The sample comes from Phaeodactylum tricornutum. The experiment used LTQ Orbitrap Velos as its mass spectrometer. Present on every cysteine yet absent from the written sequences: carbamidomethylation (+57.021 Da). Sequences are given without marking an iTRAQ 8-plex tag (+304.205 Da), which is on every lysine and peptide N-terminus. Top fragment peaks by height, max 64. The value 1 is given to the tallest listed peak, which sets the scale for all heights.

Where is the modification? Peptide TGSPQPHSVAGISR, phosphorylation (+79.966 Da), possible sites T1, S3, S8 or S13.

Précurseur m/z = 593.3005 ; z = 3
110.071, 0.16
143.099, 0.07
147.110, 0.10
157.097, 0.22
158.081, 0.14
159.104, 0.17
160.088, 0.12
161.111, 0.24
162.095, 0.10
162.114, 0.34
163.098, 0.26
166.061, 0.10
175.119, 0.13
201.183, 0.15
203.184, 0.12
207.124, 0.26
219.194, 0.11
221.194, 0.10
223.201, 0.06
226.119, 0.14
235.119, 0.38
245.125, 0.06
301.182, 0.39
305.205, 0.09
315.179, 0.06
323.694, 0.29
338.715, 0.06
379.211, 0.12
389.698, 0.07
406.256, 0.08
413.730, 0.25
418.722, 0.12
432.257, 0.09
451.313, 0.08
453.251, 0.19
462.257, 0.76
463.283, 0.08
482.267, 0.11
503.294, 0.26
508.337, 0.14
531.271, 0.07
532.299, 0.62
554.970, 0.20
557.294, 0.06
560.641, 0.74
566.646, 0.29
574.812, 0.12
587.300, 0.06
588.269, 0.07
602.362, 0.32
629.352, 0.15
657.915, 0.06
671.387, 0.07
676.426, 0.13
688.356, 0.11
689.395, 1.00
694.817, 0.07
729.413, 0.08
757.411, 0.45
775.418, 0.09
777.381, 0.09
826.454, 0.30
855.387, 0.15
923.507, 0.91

The site is S3, that is, TGS(+79.97)PQPHSVAGISR. Putting the modification on S3 matches b1 at 406.256 and b2 at 463.283; putting it on T1 does not. Judged by y9 2+ at 462.257, y7 at 689.395 and y9 at 923.507, the fit is to S3 and not to S8. The assignment to S3 agrees with y9 2+ at 462.257, y7 at 689.395 and y9 at 923.507, while the assignment to S13 does not.

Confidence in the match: 0.99
Marked peaks: immonium H 110.071, y1 175.119, int(PH-CO) 207.124, int(PQ) 226.119, int(PH) 235.119, y2-NH3 245.125, b1 406.256, y8 2+ 413.730, y4 432.257, y9-H2O 2+ 453.251, y9 2+ 462.257, b2 463.283, y5 503.294, b3-H3PO4 532.299, precursor-H3PO4 3+ 560.641, y11 2+ 574.812, precursor-H2O 3+ 587.300, y6 602.362, b4-H3PO4 629.352, y7-H2O 671.387, y7 689.395, b5-H3PO4 757.411, y8 826.454, b5 855.387, y9 923.507